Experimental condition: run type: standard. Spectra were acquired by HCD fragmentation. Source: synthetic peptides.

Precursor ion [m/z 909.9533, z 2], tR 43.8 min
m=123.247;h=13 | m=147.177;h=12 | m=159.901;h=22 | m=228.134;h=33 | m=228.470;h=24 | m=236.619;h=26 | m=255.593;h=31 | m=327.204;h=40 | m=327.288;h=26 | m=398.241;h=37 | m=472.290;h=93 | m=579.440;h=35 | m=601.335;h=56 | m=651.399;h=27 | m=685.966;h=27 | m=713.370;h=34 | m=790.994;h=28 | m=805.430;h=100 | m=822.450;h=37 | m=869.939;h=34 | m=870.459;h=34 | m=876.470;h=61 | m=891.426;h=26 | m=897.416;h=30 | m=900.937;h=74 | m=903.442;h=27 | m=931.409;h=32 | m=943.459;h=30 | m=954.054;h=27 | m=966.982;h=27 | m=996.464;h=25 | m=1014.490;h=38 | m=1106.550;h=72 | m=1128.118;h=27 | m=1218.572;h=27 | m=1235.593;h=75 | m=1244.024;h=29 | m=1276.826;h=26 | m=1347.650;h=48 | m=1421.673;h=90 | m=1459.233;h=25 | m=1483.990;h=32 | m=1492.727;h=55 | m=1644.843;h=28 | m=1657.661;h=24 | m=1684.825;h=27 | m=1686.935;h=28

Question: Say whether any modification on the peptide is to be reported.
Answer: Negative.

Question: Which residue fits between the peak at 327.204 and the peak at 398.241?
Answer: It works out to 71.037, which fits alanine (A) (residue mass 71.037).

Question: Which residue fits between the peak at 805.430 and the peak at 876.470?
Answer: The step is 71.040; alanine (A) has residue mass 71.037 and matches it.

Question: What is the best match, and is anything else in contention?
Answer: GVAVAWETEAGFEPVTR
Certainty: firm
Other candidates: none

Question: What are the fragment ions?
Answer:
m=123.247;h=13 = ? | m=147.177;h=12 = ? | m=159.901;h=22 = ? | m=228.134;h=33 = b3+ | m=228.470;h=24 = ? | m=236.619;h=26 = ? | m=255.593;h=31 = ? | m=327.204;h=40 = b4+ | m=327.288;h=26 = ? | m=398.241;h=37 = b5+ | m=472.290;h=93 = y4+ | m=579.440;h=35 = ? | m=601.335;h=56 = y5+ | m=651.399;h=27 = ? | m=685.966;h=27 = ? | m=713.370;h=34 = b7+ | m=790.994;h=28 = ? | m=805.430;h=100 = y7+ | m=822.450;h=37 = ? | m=869.939;h=34 = ? | m=870.459;h=34 = ? | m=876.470;h=61 = y8+ | m=891.426;h=26 = ? | m=897.416;h=30 = ? | m=900.937;h=74 = precursor-H2O++ | m=903.442;h=27 = ? | m=931.409;h=32 = ? | m=943.459;h=30 = b9+ | m=954.054;h=27 = ? | m=966.982;h=27 = ? | m=996.464;h=25 = b10-H2O+ | m=1014.490;h=38 = b10+ | m=1106.550;h=72 = y10+ | m=1128.118;h=27 = ? | m=1218.572;h=27 = b12+ | m=1235.593;h=75 = y11+ | m=1244.024;h=29 = ? | m=1276.826;h=26 = ? | m=1347.650;h=48 = ? | m=1421.673;h=90 = y12+ | m=1459.233;h=25 = ? | m=1483.990;h=32 = ? | m=1492.727;h=55 = y13+ | m=1644.843;h=28 = ? | m=1657.661;h=24 = ? | m=1684.825;h=27 = ? | m=1686.935;h=28 = ?

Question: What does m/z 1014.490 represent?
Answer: The signal at m/z 1014.490 corresponds to b10+, namely the first 10 residues (GVAVAWETEA), charge 1+.

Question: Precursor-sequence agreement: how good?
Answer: Calculated m/z 909.9547 implies an error of -1.5 ppm.

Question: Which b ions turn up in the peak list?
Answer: b3, b4, b5, b7, b9, b10 and b12.